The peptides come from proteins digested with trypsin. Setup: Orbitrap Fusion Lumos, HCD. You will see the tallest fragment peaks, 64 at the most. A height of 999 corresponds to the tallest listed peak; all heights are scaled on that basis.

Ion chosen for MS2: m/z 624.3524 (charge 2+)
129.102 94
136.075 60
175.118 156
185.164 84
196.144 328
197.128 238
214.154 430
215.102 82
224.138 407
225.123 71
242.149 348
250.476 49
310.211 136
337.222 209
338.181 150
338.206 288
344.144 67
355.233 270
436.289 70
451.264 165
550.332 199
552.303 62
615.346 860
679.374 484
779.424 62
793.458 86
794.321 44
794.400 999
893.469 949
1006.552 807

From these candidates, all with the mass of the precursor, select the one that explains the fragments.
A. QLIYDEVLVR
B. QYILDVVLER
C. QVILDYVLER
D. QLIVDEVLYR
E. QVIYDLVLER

QLIVDEVLYR, option D. Counting the matched b and y ions gives 5 for A, 1 for B, 3 for C, 10 for D and 1 for E.

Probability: 0.99
Identified fragments: Y immonium at 136.075; y1+ at 175.118; a2+ at 214.154; internal VD at 215.102; b2-H2O+ at 224.138; b2-NH3+ at 225.123; b2+ at 242.149; b3-H2O+ at 337.222; y2+ at 338.181; b3-NH3+ at 338.206; internal VDE at 344.144; b3+ at 355.233; b4-H2O+ at 436.289; y3+ at 451.264; y4+ at 550.332; b5-NH3+ at 552.303; p-H2O++ at 615.346; y5+ at 679.374; b7-H2O+ at 779.424; y6+ at 794.400; y7+ at 893.469; y8+ at 1006.552